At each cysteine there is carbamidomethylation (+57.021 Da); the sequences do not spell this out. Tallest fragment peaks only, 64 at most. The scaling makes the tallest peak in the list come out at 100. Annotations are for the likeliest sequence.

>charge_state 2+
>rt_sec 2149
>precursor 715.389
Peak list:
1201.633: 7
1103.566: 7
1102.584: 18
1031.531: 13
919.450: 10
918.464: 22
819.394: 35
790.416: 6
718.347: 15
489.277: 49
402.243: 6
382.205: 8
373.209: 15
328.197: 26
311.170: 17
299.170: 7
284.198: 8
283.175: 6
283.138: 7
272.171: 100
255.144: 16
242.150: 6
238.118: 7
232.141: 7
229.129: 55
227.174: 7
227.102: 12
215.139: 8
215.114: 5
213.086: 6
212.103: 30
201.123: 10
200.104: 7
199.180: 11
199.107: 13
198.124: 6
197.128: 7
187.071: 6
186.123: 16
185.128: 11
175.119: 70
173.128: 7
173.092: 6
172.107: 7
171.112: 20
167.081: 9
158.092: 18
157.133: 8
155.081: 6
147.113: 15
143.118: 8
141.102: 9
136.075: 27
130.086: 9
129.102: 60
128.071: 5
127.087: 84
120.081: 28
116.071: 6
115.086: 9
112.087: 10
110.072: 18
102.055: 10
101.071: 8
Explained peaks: 175.119 = y1 +R | 232.141 = y2 +G | 402.243 = y4 +GI | 489.277 = y5 +S | 718.347 = y8 +GGD | 819.394 = y9 +T | 918.464 = y10 +V | 1102.584 = y12 +AL | 229.129 = b2 +[+43.0058]-GK | 328.197 = b3 +V | 158.092 = y1-NH3 | 215.114 = y2-NH3 | 212.103 = b2-NH3 | 311.170 = b3-NH3 | 382.205 = b4-NH3 | 284.198 = internal VAL | 112.087 = imm(R-NH3)
Candidate peptides:
  [+43.0058]-GKVALVTGGDSGIGR, more likely than not
  GK[+43.0058]VALVTGGDSGIGR, less likely
Precursor neutral mass: 1428.763 Da

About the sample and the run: Protease: trypsin. Spectra were acquired by HCD fragmentation.